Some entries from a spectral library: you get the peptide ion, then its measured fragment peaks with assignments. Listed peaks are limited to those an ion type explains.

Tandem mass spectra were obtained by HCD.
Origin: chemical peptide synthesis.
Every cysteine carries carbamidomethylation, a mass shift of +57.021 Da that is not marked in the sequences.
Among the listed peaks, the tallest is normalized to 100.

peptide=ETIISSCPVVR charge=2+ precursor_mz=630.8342
175.119 7 y(1)+
187.144 3 int. TI-CO
199.181 11 int. II-CO
203.103 6 a(2)+
213.087 32 b(2)-H2O+
215.139 2 int. TI
227.176 4 int. II
231.098 18 b(2)+
274.188 2 y(2)+
296.197 1 int. PVV
314.208 2 int. IIS
316.187 1 a(3)+
326.171 39 b(3)-H2O+
344.182 16 b(3)+
429.272 2 a(4)+
439.255 3 b(4)-H2O+
453.282 3 y(4)-NH3+
457.265 2 b(4)+
459.247 1 y(8)++
470.309 15 y(4)+
526.288 3 b(5)-H2O+
613.317 1 b(6)-H2O+
717.372 27 y(6)+
786.393 3 y(7)-H2O+
787.384 1 y(7)-NH3+
804.403 100 y(7)+
899.479 1 y(8)-H2O+
917.488 43 y(8)+
1030.573 8 y(9)+
Assignment confidence: very high

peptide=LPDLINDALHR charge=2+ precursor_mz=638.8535
110.071 7 immonium H
158.092 1 y(1)-NH3+
175.119 34 y(1)+
183.149 17 a(2)+
185.092 12 int. PD-CO
199.180 5 int. LI-CO
201.123 7 int. DL-CO
211.144 9 b(2)+
213.087 84 int. PD
227.175 2 int. LI
229.118 6 int. DL
251.150 1 int. LH
295.151 7 y(2)-NH3+
298.176 6 a(3)+
301.114 2 int. NDA
308.161 5 b(3)-H2O+
312.178 15 y(2)+
326.171 99 b(3)+
342.203 2 int. DLI
343.162 2 int. IND
408.233 1 y(3)-NH3+
411.261 24 a(4)+
414.196 3 int. INDA
419.730 3 y(7)++
421.243 1 b(4)-H2O+
425.262 9 y(3)+
439.255 17 b(4)+
476.274 6 y(8)++
479.270 3 y(4)-NH3+
496.299 55 y(4)+
533.782 3 y(9)++
553.298 1 int. PDLIN
573.307 4 y(10)-H2O++
573.800 4 y(10)-NH3++
582.312 24 y(10)++
594.296 3 y(5)-NH3+
611.326 23 y(5)+
668.323 3 int. PDLIND
707.360 2 y(6)-H2O+
708.344 10 y(6)-NH3+
725.369 100 y(6)+
781.412 1 b(7)+
820.444 1 y(7)-H2O+
821.430 6 y(7)-NH3+
838.453 67 y(7)+
934.517 3 y(8)-NH3+
951.537 39 y(8)+
1049.541 6 y(9)-NH3+
1066.564 58 y(9)+
1146.598 1 y(10)-NH3+
1163.615 16 y(10)+
Assignment confidence: very high

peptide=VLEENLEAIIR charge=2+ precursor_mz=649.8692
102.055 8 immonium E
112.087 4 immonium R-NH3
157.134 9 int. AI-CO
175.119 51 y(1)+
185.129 6 int. AI
185.165 100 a(2)+
199.181 8 int. II-CO
213.160 45 b(2)+
215.138 24 int. LE-CO
227.175 4 int. II
231.096 5 int. EE-CO
241.082 8 int. EE-H2O
243.134 24 int. LE
259.093 8 int. EE
271.175 6 y(2)-NH3+
288.204 16 y(2)+
314.173 5 int. LEA
342.203 10 b(3)+
372.177 6 int. LEE
401.288 13 y(3)+
472.323 42 y(4)+
583.354 6 y(5)-H2O+
601.369 47 y(5)+
714.451 33 y(6)+
828.492 51 y(7)+
939.529 8 y(8)-H2O+
957.537 56 y(8)+
1068.560 12 y(9)-H2O+
1086.580 100 y(9)+
1199.669 12 y(10)+
Assignment confidence: very high

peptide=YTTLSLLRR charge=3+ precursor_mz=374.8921
112.086 3 immonium R-NH3
136.076 100 immonium Y
173.129 3 int. LS-CO
175.120 20 y(1)+
185.092 4 int. TT-H2O
187.144 23 int. TL-CO
201.123 2 int. LS
203.103 5 int. TT
215.139 4 int. TL
237.123 13 a(2)+
247.108 2 b(2)-H2O+
265.118 2 b(2)+
279.198 2 y(4)++
284.160 1 int. TLS-H2O
302.173 1 int. TLS
314.196 2 y(2)-NH3+
322.714 10 y(5)++
331.220 1 y(2)+
370.252 1 y(6)-H2O++
370.745 1 y(6)-NH3++
379.256 16 y(6)++
420.775 4 y(7)-H2O++
427.278 6 y(3)-NH3+
429.780 47 y(7)++
444.305 3 y(3)+
470.308 3 int. SLLR
471.299 6 y(8)-H2O++
480.303 42 y(8)++
540.362 5 y(4)-NH3+
557.389 2 y(4)+
626.413 1 y(5)-H2O+
627.394 22 y(5)-NH3+
644.420 8 y(5)+
740.478 6 y(6)-NH3+
757.503 3 y(6)+
Assignment confidence: very high

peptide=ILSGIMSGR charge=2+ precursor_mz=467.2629
199.180 53 a(2)+
201.123 2 int. LS
227.175 26 b(2)+
258.145 2 int. LSG
314.207 3 b(3)+
319.172 4 y(3)+
343.234 1 a(4)+
345.174 2 y(7)-H2O++
353.218 1 b(4)-H2O+
354.179 1 y(7)++
371.229 3 b(4)+
401.716 4 y(8)-H2O++
410.721 2 y(8)++
450.213 14 y(4)+
458.258 9 precursor-H2O++
563.297 3 y(5)+
620.319 12 y(6)+
689.341 2 y(7)-H2O+
707.350 100 y(7)+
802.426 1 y(8)-H2O+
820.435 11 y(8)+
Assignment confidence: very high

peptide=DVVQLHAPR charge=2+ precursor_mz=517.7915
110.071 6 immonium H
169.097 2 int. AP
171.149 2 int. VV-CO
175.119 8 y(1)+
187.108 86 a(2)+
199.144 1 int. VV
209.103 2 int. HA
214.155 3 int. QL-CO
215.103 91 b(2)+
223.155 2 int. LH-CO
228.134 29 int. VQ
240.637 8 y(4)++
242.150 2 int. QL
251.149 2 int. LH
255.145 3 y(2)-NH3+
272.172 36 y(2)+
296.160 2 b(3)-H2O+
297.180 8 y(5)++
314.171 28 b(3)+
322.188 3 int. LHA
326.183 2 y(3)-NH3+
327.202 2 int. VVQ
341.218 3 int. VQL
343.208 52 y(3)+
352.697 24 y(6)-NH3++
361.208 17 y(6)++
379.207 3 int. QLH
402.231 1 y(7)-NH3++
410.743 80 y(7)++
414.235 2 a(4)+
424.215 2 b(4)-H2O+
425.206 1 b(4)-NH3+
442.230 20 b(4)+
450.245 2 int. QLHA
451.765 1 y(8)-NH3++
460.277 13 y(8)++
463.240 3 y(4)-NH3+
480.268 100 y(4)+
509.279 10 precursor-NH3++
527.319 2 a(5)+
538.289 2 b(5)-NH3+
555.315 9 b(5)+
576.322 2 y(5)-NH3+
593.352 81 y(5)+
664.376 5 a(6)+
692.374 10 b(6)+
704.385 14 y(6)-NH3+
721.410 95 y(6)+
735.413 2 a(7)+
746.386 1 b(7)-NH3+
763.409 9 b(7)+
803.451 4 y(7)-NH3+
820.479 62 y(7)+
Assignment confidence: very high